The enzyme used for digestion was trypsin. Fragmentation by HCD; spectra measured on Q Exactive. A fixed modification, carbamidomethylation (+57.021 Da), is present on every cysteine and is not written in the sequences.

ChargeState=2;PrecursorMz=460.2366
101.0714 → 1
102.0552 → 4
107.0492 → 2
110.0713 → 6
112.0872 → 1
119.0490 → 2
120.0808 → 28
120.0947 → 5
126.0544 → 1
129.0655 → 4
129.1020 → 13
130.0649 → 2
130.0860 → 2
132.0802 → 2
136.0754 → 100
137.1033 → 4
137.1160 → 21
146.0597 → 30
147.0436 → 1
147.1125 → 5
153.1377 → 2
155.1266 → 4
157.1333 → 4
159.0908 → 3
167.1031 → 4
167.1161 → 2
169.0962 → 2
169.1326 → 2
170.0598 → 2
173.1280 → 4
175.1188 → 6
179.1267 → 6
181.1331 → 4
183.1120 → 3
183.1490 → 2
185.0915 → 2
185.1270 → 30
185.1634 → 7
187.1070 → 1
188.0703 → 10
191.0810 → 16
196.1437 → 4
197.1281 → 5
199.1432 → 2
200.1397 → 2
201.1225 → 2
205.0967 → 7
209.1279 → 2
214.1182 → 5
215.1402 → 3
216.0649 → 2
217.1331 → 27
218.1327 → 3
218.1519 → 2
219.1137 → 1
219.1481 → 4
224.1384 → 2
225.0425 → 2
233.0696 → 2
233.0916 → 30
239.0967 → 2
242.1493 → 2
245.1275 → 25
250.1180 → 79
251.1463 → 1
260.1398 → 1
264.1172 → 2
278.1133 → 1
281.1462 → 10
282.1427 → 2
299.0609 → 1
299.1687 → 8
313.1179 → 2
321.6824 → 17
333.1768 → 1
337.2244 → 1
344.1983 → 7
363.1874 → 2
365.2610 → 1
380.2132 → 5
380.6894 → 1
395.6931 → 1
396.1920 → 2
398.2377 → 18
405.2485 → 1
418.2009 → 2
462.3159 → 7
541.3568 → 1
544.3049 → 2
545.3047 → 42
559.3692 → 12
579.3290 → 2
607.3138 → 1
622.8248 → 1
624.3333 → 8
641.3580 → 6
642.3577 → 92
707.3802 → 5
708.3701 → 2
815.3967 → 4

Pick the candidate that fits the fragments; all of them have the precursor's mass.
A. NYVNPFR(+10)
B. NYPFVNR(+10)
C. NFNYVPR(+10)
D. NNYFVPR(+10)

NYPFVNR(+10) (B). Matched b and y ions: 4 for A, 7 for B, 2 for C and 1 for D.

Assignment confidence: 98%
Annotation: Imm-F 120.0808, Imm-Y 136.0754, y1-H2O 167.1161, y1 185.1270, internal-VN 214.1182, internal-PF-CO 217.1331, internal-PF 245.1275, a2 250.1180, b2 278.1133, y2-NH3 282.1427, y2 299.1687, y5^2 321.6824, internal-PFV 344.1983, y3 398.2377, y4 545.3047, y5 642.3577